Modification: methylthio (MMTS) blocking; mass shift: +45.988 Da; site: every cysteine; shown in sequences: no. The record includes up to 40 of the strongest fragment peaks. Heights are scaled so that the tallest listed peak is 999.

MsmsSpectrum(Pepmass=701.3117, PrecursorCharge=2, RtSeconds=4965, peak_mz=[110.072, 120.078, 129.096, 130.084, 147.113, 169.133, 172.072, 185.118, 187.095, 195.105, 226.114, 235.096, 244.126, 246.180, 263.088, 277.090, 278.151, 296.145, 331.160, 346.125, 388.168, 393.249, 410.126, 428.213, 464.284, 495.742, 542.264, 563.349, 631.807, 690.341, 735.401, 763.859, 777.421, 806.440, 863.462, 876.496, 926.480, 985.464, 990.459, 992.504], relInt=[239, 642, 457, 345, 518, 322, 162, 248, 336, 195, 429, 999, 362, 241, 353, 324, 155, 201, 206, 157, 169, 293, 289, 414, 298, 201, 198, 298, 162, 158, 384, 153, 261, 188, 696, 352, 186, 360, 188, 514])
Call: CLM[Oxidation]EGAGDVAFVK 99%
Modifications: oxidation on M3; Theoretical neutral mass: 1400.6138 Da; Explained intensity: 44%; Bonds covered: 10 of 12; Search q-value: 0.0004; Measured neutral mass: 1400.609 Da
Fragment assignments: 235.096 is a_2; 863.462 is y_9; 147.113 is y_1; 992.504 is y_10; 735.401 is y_7; 263.088 is b_2; 130.084 is y_1-NH3; 464.284 is y_4; 563.349 is y_5; 393.249 is y_3; 410.126 is b_3; 246.180 is y_2; 806.440 is y_8; 346.125 is b_3-CH4SO

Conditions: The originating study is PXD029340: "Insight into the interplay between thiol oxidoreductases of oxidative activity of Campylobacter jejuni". The sample is from Campylobacter jejuni subsp. jejuni 81116. The sample: strain: 81116; genome: CP000814; material: cells; extract: periplasmic proteins (osmotic shock, TCA precipitation); medium: BHI with 5% fetal bovine serum; time: 16-18 h; setting: microaerobic, 37 °C. Cleavage enzyme: trypsin. The instrument used was Q Exactive.